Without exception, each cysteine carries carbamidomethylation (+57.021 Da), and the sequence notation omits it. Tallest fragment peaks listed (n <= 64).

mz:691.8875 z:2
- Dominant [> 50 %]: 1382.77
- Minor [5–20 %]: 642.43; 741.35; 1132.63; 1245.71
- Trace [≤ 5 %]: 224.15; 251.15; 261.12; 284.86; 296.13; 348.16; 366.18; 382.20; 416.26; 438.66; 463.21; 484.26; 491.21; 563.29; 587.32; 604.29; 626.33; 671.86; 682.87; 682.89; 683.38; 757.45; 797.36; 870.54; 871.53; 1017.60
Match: HLDFLDILLGAR (almost certain, 99%)
Modified residues: none
Molecular formula: C64H103N17O17
Calculated mass: 1381.7718 Da
Cleavages seen: 7 of 11
From protein: Cytochrome P450 4B1 (Cyp4b1, Q64462)
Protein positions: 282-293
Interpreted peaks:
prec 1382.77
y10 1132.63
y11 1245.71
y6 642.43
b6 741.35
y9 1017.60
prec-NH3++ 683.38
b3-H2O 348.16
y7 757.45
b3 366.18
b5 626.33
y8 870.54
b2 251.15
b8++ 484.26
y4 416.26
prec-H2O++ 682.89

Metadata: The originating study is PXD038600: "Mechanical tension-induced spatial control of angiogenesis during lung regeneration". Sample source (organism): Mus musculus. The sample: strain: C57BL/6; material: lung; extract: extracellular matrix. Protease: trypsin. Analysis was carried out on Q Exactive HF.